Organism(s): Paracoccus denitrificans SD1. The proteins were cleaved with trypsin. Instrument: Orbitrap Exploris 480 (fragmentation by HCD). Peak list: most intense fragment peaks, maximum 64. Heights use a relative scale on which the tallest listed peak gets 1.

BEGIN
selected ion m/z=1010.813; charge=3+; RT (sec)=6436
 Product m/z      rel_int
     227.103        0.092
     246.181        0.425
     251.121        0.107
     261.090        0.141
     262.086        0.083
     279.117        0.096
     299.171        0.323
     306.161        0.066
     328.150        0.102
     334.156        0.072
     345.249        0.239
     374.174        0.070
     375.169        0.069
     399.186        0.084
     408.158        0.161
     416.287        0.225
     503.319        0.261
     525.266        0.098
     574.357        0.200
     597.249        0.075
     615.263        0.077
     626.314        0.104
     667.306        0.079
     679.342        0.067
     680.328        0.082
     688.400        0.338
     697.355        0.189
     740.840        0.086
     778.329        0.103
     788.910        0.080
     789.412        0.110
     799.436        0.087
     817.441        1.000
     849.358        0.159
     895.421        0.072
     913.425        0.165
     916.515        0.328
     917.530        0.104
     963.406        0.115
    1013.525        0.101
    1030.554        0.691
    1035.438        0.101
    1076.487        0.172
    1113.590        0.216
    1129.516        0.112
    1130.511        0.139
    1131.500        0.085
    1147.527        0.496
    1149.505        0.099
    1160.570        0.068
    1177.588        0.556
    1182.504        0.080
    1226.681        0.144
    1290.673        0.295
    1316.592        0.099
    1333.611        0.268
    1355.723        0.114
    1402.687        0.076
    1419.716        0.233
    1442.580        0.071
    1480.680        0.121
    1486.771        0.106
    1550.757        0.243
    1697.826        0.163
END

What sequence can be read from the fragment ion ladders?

The 3+ precursor ion, m/z 1010.813, has neutral mass 3029.417 Da.

y ladder as read from the C-terminus, with water plus a proton (19.018) as the base:
y2 246.181: +227.163 = tentatively K + V, order unknown
y3 345.249: +99.068 = V
y4 416.287: +71.038 = A
y5 503.319: +87.032 = S
y6 574.357: +71.038 = A
y7 688.400: +114.043 = N
y8 817.441: +129.041 = E
y9 916.515: +99.074 = V
y10 1030.554: +114.039 = N
y11 1177.588: +147.034 = M(+15.99)
y12 1290.673: +113.085 = L/I
y13 1419.716: +129.043 = E
y14 1550.757: +131.041 = M
y15 1697.826: +147.069 = F
What is left from the last y ion to MH+: 1332.60 = a gap, left open

Series: b; read from: N-terminus; start: a proton (1.007):
b? 299.171: +298.164 = a gap, left open
b? 525.266: +226.095 = tentatively E + P, order unknown
b? 626.314: +101.048 = T
b? 697.355: +71.041 = A
b? 913.425: +216.070 = tentatively D + T, or E + S, order unknown
b? 1076.487: +163.062 = Y
b? 1147.527: +71.040 = A
b? 1333.611: +186.084 = W
b? 1480.680: +147.069 = F

What the steps support is {298.164}{226.095}TA{216.070}YAWFMELM(+15.99)NVENASAV{227.163}; they leave the rest open. Mass does not tell L from I, so L stands for either.

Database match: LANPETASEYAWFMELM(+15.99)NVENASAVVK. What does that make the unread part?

Gap 298.164 -> LAN (298.164)
Gap 226.095 -> PE (226.095)
Gap 216.070 -> SE (216.075)
Gap 227.163 -> VK (227.163)
The peptide's calculated mass is 3029.415 Da.

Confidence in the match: 0.99
Fragment ions:
y2 246.181
y3 345.249
y4 416.287
y5 503.319
y6 574.357
y7 688.400
y8 817.441
y9 916.515
y10 1030.554
y11 1177.588
y12 1290.673
y13 1419.716
y14 1550.757
y15 1697.826
b3 299.171
b5 525.266
b6 626.314
b7 697.355
b9 913.425
b10 1076.487
b11 1147.527
b12 1333.611
b13 1480.680
y8-H2O 799.436
y10-NH3 1013.525
y11-CH4SO 1113.590
y11-NH3 1160.570
y12-CH4SO 1226.681
y13-CH4SO 1355.723
y13-NH3 1402.687
b7-H2O 679.342
b7-NH3 680.328
b9-H2O 895.421
b11-H2O 1129.516
internal PE 227.103
internal FM-CO 251.121
internal ME 261.090
internal M(+15.99)N 262.086
internal FM 279.117
internal WF-CO 306.161
internal PET 328.150
internal WF 334.156
internal MEL 374.174
internal LM(+15.99)N 375.169
internal PETA 399.186
internal FME 408.158
internal PETASE 615.263
b11-H2O isotope 1130.511